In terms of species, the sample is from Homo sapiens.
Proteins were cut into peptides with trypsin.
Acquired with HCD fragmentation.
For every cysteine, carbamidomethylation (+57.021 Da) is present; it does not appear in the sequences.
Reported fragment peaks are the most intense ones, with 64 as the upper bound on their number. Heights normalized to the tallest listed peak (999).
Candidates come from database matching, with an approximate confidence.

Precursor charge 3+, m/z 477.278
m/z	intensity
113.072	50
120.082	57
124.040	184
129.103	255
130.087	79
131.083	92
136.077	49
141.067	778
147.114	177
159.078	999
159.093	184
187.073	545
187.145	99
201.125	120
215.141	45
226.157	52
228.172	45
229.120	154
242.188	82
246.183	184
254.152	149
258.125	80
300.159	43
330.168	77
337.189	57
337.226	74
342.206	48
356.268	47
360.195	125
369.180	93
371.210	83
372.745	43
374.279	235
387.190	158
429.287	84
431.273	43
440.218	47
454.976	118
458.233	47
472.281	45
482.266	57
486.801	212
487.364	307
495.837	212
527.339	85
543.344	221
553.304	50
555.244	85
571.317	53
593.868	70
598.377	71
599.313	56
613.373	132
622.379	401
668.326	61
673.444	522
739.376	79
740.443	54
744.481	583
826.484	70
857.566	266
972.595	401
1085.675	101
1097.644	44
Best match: GEGTLDLAWLKVK - confident, 99%
Molecular formula: C66H108N16O19 | Calculated monoisotopic mass: 1428.7977 Da | Intensity explained: 73% | From protein: Plexin-A4 (PLXNA4, Q9HCM2) | Position in protein: 377-389 | Precursor neutral mass: 1428.812 Da
Ions assigned: 129.103 = y1-18; 130.087 = y1-17; 147.114 = y1; 159.078 = a2; 159.093 = imm W; 187.073 = b2; 187.145 = int(TL-28); 201.125 = int(LD-28); 215.141 = int(TL); 228.172 = y2-18; 229.120 = int(LD); 242.188 = int(LK); 246.183 = y2; 258.125 = int(AW); 300.159 = int(DLA); 330.168 = int(TLD); 337.226 = y5(2+); 342.206 = int(LDL); 356.268 = y3-18; 371.210 = int(LAW); 372.745 = y6(2+); 374.279 = y3; 387.190 = int(GTLD); 429.287 = y7(2+); 440.218 = b5-18; 486.801 = y8(2+); 487.364 = y4; 527.339 = int(WLKV); 543.344 = y9(2+); 555.244 = b6-18; 593.868 = y10(2+); 613.373 = y11-18(2+); 622.379 = y11(2+); 668.326 = b7-18; 673.444 = y5; 744.481 = y6; 857.566 = y7; 972.595 = y8; 1085.675 = y9